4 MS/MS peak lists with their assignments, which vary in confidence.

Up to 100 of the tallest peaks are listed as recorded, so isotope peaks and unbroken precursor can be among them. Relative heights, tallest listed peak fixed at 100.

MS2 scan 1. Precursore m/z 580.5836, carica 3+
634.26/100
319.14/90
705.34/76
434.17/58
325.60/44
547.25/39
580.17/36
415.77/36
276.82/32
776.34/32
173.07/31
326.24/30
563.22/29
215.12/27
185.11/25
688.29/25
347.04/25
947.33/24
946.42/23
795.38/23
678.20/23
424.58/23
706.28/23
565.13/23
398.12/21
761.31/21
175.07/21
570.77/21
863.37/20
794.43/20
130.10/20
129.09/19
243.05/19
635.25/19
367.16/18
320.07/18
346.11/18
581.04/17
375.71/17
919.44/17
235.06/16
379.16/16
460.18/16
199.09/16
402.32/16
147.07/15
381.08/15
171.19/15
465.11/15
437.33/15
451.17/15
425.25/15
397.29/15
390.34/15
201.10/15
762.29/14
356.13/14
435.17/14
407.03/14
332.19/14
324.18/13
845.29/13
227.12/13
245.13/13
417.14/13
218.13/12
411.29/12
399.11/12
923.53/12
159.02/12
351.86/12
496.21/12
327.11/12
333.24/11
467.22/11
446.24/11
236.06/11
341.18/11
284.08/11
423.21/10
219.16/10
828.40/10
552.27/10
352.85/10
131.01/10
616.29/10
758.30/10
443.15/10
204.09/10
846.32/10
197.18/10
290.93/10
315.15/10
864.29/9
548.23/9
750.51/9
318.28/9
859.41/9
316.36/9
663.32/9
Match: S[+79.9663]RTAS[+79.9663]LTSAASIDGSR (low); alternatively SRT[+79.9663]AS[+79.9663]LTSAASIDGSR (very low)
Labelled peaks, assuming the first:
175.07: y1
319.14: y3
434.17: y4
547.25: y5
634.26: y6
705.34: y7
776.34: y8
863.37: y9
496.21: b4
332.19: b5²⁺
245.13: y2-NH3
417.14: y4-NH3
616.29: y6-H2O
688.29: y7-NH3
390.34: b7-H3PO4²⁺
435.17: y4+i
548.23: y5+i
635.25: y6+i
706.28: y7+i
864.29: y9+i

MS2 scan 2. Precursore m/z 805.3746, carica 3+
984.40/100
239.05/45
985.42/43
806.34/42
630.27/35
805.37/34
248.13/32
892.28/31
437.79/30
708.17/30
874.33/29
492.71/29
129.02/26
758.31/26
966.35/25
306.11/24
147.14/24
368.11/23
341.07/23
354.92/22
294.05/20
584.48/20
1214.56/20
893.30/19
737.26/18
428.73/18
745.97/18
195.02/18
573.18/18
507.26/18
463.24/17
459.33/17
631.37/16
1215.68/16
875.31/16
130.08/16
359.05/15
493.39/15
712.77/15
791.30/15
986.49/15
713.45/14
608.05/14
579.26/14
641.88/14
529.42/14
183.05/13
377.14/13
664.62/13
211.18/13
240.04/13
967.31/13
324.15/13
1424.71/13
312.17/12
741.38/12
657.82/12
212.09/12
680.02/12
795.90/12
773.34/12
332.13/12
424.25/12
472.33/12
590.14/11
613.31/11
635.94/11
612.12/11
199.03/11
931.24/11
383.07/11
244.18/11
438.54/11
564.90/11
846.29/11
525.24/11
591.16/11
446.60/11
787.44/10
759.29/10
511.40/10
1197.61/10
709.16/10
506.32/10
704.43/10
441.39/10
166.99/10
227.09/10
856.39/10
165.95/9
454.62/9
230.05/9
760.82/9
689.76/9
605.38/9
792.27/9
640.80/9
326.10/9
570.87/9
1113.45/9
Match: HTEPNETT[+79.9663]PLTEPEKGPVETK (fairly high); alternatively HTEPNET[+79.9663]TPLTEPEKGPVETK (very low)
Labelled peaks, assuming the first:
147.14: y1
248.13: y2
377.14: y3
573.18: y5
630.27: y6
758.31: y7
984.40: y9
492.71: y9²⁺
1113.45: y10
1214.56: y11
608.05: y11²⁺
1424.71: y13
712.77: y13²⁺
239.05: b2
368.11: b3
579.26: b5
708.17: b6
129.02: y1-H2O
230.05: y2-H2O
741.38: y7-NH3
791.30: b7-H2O
892.28: b8-H3PO4
446.60: b8-H3PO4²⁺
631.37: y6+i
709.16: b6+i
759.29: y7+i
893.30: b8-H3PO4+i
985.42: y9+i
1215.68: y11+i

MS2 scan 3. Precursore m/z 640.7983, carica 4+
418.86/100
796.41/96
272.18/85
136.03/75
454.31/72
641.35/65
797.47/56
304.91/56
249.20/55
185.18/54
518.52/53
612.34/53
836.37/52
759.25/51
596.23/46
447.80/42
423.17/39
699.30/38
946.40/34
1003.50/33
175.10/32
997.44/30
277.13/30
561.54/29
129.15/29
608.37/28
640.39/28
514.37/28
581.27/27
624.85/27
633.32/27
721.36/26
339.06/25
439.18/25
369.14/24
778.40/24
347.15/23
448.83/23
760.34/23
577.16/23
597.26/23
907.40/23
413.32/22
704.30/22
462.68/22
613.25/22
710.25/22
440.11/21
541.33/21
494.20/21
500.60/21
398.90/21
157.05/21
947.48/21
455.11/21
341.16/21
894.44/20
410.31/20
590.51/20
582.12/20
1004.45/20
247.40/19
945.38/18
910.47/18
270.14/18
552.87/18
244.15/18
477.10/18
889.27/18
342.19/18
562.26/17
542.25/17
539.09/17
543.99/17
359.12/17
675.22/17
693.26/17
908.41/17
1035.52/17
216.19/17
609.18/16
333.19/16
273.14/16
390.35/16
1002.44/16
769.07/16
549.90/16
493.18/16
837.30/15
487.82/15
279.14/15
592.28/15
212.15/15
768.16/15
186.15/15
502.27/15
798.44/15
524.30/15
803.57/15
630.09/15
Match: REHANIDAQSGSQASNPSATVS[+79.9663]PR (fairly high); alternatively REHANIDAQSGSQASNPSAT[+79.9663]VSPR (very low)
Labelled peaks, assuming the first:
175.10: y1
272.18: y2
439.18: y3
710.25: y6
894.44: y8
447.80: y8²⁺
759.25: y22³⁺
423.17: b3
212.15: b3²⁺
494.20: b4
608.37: b5
304.91: b5²⁺
721.36: b6
836.37: b7
418.86: b7²⁺
907.40: b8
454.31: b8²⁺
1035.52: b9
157.05: y1-H2O
341.16: y3-H3PO4
541.33: y5-H3PO4
612.34: y6-H3PO4
699.30: y7-H3PO4
796.41: y8-H3PO4
910.47: y9-H3PO4
997.44: y10-H3PO4
704.30: b6-NH3
518.52: b15³⁺ or b9²⁺
613.25: y6-H3PO4+i
797.47: y8-H3PO4+i
837.30: b7+i
908.41: b8+i

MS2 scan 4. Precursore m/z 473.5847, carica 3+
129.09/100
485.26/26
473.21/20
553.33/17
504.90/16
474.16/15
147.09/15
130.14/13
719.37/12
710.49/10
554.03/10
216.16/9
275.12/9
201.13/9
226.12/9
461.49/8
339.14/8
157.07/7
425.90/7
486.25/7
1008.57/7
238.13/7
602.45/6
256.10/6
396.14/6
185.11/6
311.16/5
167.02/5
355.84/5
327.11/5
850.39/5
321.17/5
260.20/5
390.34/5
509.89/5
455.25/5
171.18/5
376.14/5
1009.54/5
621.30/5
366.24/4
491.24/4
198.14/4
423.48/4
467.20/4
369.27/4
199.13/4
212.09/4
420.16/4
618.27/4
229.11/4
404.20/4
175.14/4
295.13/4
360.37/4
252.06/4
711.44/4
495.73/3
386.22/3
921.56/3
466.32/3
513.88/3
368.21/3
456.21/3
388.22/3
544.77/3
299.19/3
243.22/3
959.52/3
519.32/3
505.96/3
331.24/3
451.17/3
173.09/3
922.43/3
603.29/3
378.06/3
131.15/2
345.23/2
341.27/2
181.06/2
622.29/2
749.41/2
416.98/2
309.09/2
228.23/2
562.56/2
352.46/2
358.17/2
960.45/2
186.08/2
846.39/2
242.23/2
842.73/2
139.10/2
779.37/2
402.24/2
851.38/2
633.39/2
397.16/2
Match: SKPSAAS[+79.9663]PKPGALK (high)
Labelled peaks:
147.09: y1
260.20: y2
331.24: y3
388.22: y4
485.26: y5
710.49: y7
554.03: y11²⁺
216.16: b2
129.09: y1-H2O
921.56: y10-H3PO4
1008.57: y11-H3PO4
504.90: y11-H3PO4²⁺
553.33: y12-H3PO4²⁺
495.73: b11-H3PO4²⁺
486.25: y5+i
711.44: y7+i
1009.54: y11-H3PO4+i

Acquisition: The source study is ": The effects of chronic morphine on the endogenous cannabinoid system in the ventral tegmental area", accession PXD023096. Sample: Rattus norvegicus. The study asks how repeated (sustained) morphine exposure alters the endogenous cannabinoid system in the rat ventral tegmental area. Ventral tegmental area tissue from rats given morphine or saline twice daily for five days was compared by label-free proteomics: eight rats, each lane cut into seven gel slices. Measurements were performed with Orbitrap Fusion Lumos as the instrument. The fragment scans are low resolution (about ±0.5 m/z).